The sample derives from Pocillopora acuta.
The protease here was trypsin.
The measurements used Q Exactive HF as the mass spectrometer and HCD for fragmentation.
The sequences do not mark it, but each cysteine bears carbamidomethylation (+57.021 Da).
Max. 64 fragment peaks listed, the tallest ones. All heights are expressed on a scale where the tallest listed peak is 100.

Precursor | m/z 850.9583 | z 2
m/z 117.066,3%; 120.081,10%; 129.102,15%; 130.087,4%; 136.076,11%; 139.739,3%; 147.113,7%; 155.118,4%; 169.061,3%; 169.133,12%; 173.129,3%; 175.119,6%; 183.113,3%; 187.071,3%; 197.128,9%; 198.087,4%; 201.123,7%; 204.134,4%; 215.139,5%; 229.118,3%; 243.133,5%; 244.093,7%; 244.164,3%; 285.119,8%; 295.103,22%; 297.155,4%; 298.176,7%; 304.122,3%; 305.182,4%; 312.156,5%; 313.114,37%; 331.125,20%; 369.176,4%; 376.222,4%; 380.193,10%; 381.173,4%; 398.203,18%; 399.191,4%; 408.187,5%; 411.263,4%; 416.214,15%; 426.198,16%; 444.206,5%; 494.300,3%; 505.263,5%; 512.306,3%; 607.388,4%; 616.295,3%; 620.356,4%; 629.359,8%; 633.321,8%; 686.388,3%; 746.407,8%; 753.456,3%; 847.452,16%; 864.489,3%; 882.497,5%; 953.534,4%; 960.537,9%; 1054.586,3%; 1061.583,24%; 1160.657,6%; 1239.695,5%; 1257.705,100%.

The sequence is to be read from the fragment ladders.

A precursor at m/z 850.9583 with charge 2+ means a neutral mass of 1699.902 Da.

y-ion ladder, read starting at the C-terminus, from H2O plus a proton (19.018):
y1 147.113: +128.095 = K
y2 204.134: +57.021 = G
y3 305.182: +101.048 = T
y4 376.222: +71.040 = A
y5 505.263: +129.041 = E
y6 633.321: +128.058 = Q
y7 746.407: +113.086 = L/I
y8 847.452: +101.045 = T
y9 960.537: +113.085 = L/I
y10 1061.583: +101.046 = T
y11 1160.657: +99.074 = V
y12 1257.705: +97.048 = P
Last y ion to MH+: 443.20 = a gap of unknown composition

Start at 1.007 (a proton) and follow the b series from the N-terminus:
b(n) 187.071: +186.064 = possibly W, or A + D, or E + G
b(n) 244.093: +57.022 = G
b(n) 331.125: +87.032 = S
b(n) 444.206: +113.081 = L/I

What the steps support is (186.064 Da)GSLPVTLTLQEATGK; they leave the rest open. L stands for leucine or isoleucine, which have the same mass.

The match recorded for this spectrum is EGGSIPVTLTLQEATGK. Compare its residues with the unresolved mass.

- EG: calculated 186.064, observed 186.064
The peptide's calculated mass is 1699.899 Da.

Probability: 0.99
Assignments: y1+ = 147.11; y2+ = 204.13; y3+ = 305.18; y4+ = 376.22; y5+ = 505.26; y6+ = 633.32; y7+ = 746.41; y8+ = 847.45; y9+ = 960.54; y10+ = 1061.58; y11+ = 1160.66; y12+ = 1257.71; y12++ = 629.36; b2+ = 187.07; b3+ = 244.09; b4+ = 331.13; b5+ = 444.21; y1-H2O+ = 129.10; y1-NH3+ = 130.09; y6-NH3+ = 616.30; y12-H2O+ = 1239.70; y12-H2O++ = 620.36; b2-H2O+ = 169.06; b4-H2O+ = 313.11; b5-H2O+ = 426.20; a5+ = 416.21; int(PV-CO) = 169.13; int(SI-CO) = 173.13; int(SI-H2O) = 183.11; int(PV) = 197.13; int(SI) = 201.12; int(TL) = 215.14; int(SIP) = 298.18; int(IPVT) = 411.26; int(PVTLT) = 512.31